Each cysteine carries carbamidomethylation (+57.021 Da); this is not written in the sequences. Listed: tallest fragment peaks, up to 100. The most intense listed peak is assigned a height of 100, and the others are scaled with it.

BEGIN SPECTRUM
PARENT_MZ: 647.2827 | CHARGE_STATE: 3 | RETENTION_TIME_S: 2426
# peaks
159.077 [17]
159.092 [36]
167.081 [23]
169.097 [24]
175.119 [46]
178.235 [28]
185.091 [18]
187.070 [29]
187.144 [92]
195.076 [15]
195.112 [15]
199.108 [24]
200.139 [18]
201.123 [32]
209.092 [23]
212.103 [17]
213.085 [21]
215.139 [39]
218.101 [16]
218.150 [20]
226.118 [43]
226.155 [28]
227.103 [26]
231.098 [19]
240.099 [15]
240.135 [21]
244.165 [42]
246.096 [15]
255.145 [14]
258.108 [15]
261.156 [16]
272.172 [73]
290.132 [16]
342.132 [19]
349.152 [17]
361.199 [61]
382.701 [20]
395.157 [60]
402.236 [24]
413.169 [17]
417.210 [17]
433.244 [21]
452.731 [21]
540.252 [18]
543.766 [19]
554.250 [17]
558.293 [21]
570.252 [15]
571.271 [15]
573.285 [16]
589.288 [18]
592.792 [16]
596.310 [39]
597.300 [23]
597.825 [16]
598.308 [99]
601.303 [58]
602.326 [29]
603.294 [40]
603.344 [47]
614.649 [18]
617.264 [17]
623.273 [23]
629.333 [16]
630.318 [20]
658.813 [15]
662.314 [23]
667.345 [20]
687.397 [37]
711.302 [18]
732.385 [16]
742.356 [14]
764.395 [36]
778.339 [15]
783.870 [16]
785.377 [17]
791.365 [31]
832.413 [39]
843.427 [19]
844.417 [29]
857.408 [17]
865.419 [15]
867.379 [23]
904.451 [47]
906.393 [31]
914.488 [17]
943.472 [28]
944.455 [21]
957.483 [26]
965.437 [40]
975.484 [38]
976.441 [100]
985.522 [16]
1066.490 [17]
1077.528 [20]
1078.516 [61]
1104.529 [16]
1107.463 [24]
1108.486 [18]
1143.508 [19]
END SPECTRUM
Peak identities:
218.150	y2
433.244	y4
596.310	y5
667.345	y6
764.395	y7
382.701	y7(2+)
227.103	b2
413.169	b4
867.379	b8
200.139	y2-18
201.123	y2-17
417.210	y8-98(2+)
904.451	y9-98
452.731	y9-98(2+)
975.484	y10-98
1104.529	y11-98
601.303	y12-98(2+)
658.813	y13-98(2+)
209.092	b2-18
395.157	b4-18
623.273	b6-18
199.108	a2
342.132	int(DPE)
Candidate sequences:
1. EPADLDPEAAS(+79.97)PAYSQAK [0.99]
Modified residues: phosphorylation on S11
Calculated mass: 1938.8248 Da
Mass error: +0.7 ppm
Share of listed intensity explained: 23%
Bonds covered: 8 of 17
Stretches of unproven order: E1-P2, A3-D4, L5-E8, A9-S11, S15-Q16, A17-K18

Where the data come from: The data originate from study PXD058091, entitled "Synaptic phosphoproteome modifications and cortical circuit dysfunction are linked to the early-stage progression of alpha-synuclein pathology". Species of origin: Mus musculus. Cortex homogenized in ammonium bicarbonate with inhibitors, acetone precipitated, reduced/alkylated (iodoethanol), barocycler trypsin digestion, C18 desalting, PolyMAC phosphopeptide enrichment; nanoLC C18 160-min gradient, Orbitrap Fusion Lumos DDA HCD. Sample details: strain: C57; material: sensorimotor cortex homogenate; treatment: monomeric alpha-synuclein (control); time: 3 months post-injection; extract: phosphopeptide enrichment (PolyMAC). The peptides come from proteins digested with trypsin. Instrument and fragmentation method: Orbitrap Fusion Lumos, HCD.